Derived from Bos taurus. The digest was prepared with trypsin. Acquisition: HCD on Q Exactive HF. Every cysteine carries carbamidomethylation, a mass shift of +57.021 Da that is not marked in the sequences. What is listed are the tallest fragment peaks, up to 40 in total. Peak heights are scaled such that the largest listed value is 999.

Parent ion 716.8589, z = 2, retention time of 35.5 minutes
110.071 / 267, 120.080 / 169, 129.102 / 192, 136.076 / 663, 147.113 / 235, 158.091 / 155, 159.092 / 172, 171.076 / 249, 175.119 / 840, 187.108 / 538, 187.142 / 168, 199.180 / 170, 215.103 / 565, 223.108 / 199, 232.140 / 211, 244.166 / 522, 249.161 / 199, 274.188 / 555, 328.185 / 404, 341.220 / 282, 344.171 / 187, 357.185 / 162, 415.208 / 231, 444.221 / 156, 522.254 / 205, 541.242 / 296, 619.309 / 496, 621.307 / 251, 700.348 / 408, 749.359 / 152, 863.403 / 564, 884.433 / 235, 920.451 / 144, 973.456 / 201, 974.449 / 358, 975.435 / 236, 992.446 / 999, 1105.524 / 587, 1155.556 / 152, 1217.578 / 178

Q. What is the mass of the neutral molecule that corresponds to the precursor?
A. Evaluating 2 × (m/z − 1.00728) gives 1431.703 Da.

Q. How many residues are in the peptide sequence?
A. Peptide length = 12 residues.

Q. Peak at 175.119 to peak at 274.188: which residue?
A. The separation is 99.069, consistent with valine (V) at residue mass 99.068.

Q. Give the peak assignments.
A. 175.119 y1 +R; 274.188 y2 +V; 621.307 y5 +TMD; 749.359 y6 +Q; 863.403 y7 +N; 992.446 y8 +E; 1105.524 y9 +L; 215.103 b2 +VD; 328.185 b3 +I; 158.091 y1-NH3; 974.449 y8-H2O; 975.435 y8-NH3; 187.108 a2

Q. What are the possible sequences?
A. VDILENQTMDVR
Assignment confidence: 99%